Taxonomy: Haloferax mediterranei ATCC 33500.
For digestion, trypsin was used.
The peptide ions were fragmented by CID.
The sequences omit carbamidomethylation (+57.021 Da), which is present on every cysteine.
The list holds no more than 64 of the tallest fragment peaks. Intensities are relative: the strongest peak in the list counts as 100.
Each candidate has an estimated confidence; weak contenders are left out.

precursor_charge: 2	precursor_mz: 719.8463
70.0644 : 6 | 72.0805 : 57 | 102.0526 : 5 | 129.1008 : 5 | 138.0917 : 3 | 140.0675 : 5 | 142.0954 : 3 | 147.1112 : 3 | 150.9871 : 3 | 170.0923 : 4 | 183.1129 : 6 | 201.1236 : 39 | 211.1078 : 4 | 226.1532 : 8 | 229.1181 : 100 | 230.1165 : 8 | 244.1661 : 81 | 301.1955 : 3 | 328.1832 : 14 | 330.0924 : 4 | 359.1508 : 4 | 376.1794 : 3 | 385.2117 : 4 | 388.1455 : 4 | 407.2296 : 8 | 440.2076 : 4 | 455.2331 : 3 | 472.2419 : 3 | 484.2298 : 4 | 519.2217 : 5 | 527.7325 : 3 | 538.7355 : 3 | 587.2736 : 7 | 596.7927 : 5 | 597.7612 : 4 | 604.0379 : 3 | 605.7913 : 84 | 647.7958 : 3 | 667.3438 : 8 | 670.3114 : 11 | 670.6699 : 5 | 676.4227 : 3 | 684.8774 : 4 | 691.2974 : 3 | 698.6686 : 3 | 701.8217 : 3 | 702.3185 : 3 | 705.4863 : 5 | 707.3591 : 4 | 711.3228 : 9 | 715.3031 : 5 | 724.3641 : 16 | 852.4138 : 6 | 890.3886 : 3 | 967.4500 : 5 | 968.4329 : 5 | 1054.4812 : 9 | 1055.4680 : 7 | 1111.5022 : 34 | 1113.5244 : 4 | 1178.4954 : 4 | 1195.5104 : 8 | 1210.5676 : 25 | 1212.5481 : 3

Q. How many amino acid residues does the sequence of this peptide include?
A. The peptide is 13 residues long.

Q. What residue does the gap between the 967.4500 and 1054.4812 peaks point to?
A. The gap equals 87.0312 and corresponds to serine (S), which has a residue mass of 87.0320.

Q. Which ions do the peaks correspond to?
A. y1 = 147.1112, y2 = 244.1661, y3 = 407.2296, y5 = 667.3438, y6 = 724.3641, y7 = 852.4138, y8 = 967.4500, y8(2+) = 484.2298, y9 = 1054.4812, y10 = 1111.5022, y11 = 1210.5676, y11(2+) = 605.7913, y12(2+) = 670.3114, b2 = 229.1181, b3 = 328.1832, b4 = 385.2117, b5 = 472.2419, b6 = 587.2736, b11 = 1195.5104, y1-18 = 129.1008, y2-18 = 226.1532, y11-18(2+) = 596.7927, b2-18 = 211.1078, b11-17 = 1178.4954, a2 = 201.1236, precursor-17(2+) = 711.3228, int. GSDQ = 388.1455, imm(P) = 70.0644, imm(V) = 72.0805

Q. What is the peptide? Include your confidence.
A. VEVGSDQGPYYPK
Reliability: almost certain

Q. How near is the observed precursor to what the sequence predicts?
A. With a calculated m/z of 719.8461, the error comes to +0.3 ppm.

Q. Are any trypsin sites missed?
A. No, none.